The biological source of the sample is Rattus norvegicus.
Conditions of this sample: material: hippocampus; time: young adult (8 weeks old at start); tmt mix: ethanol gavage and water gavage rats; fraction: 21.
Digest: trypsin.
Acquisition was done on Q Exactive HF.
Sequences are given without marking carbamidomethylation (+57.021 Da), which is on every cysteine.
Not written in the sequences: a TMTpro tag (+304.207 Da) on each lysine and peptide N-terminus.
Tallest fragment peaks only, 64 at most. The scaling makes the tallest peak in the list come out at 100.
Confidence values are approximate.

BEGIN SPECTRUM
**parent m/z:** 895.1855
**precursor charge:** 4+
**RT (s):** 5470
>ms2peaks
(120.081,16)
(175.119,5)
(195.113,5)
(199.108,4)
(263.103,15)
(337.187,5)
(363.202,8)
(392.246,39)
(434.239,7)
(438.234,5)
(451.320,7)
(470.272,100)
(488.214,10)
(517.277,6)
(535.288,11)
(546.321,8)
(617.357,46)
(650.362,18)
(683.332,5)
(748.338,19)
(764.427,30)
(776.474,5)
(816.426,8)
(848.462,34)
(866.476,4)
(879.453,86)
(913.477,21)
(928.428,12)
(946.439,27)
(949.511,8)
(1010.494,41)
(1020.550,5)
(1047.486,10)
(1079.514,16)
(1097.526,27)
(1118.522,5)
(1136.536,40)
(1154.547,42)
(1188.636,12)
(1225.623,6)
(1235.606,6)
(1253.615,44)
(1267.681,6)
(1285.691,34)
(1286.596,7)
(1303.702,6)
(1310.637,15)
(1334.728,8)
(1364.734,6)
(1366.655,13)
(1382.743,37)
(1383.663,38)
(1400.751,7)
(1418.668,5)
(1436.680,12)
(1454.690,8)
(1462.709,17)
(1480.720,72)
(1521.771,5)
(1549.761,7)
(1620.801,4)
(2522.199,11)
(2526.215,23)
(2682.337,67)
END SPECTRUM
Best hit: SPGAFDMSGVGGSLAESVGSPPPAATPTPT(+79.97)PPTR
Probability correct: 0.95
Alternative assignments: none in contention
Chemical formula: C146[13C]7H243N38[15N]2O54PS
Calculated mass: 3576.7132 Da
Error: -0.1 ppm
Source protein: Epsin-1 (Epn1, O88339)
Position in protein: 434-467
Organism: Rattus norvegicus
Observed mass: 3576.713 Da
Residues the ladder does not order: P2-G3, G12-S13, L14-S20, P22-A24, P27-T28, P29-T30, P31-T33
Peak labels: 175.12 is y1 | 470.27 is y4 | 748.34 is y6 | 946.44 is y8 | 1047.49 is y9 | 1118.52 is y10 | 1383.66 is y13 | 1480.72 is y14 | 392.25 is b1 | 546.32 is b3 | 617.36 is b4 | 764.43 is b5 | 879.45 is b6 | 1010.49 is b7 | 1097.53 is b8 | 1154.55 is b9 | 1253.62 is b10 | 1310.64 is b11 | 1454.69 is b13 | 650.36 is y6-H3PO4 | 848.46 is y8-H3PO4 | 928.43 is y8-H2O | 949.51 is y9-H3PO4 | 1020.55 is y10-H3PO4 | 1188.64 is y12-H3PO4 | 1285.69 is y13-H3PO4 | 683.33 is y13-H2O++ | 1382.74 is y14-H3PO4 | 1462.71 is y14-H2O | 1079.51 is b8-H2O | 1136.54 is b9-H2O | 1235.61 is b10-H2O | 1436.68 is b13-H2O | 1549.76 is b14-H2O | 1620.80 is b15-H2O | 1225.62 is a10 | 195.11 is int. PP | 199.11 is int. TP | 263.10 is int. FD | 337.19 is int. PPAA | 363.20 is int. PPPA | 434.24 is int. PPPAA | 438.23 is int. PPAAT | 488.21 is int. PGAFD | 535.29 is int. PPPAAT | 120.08 is imm. F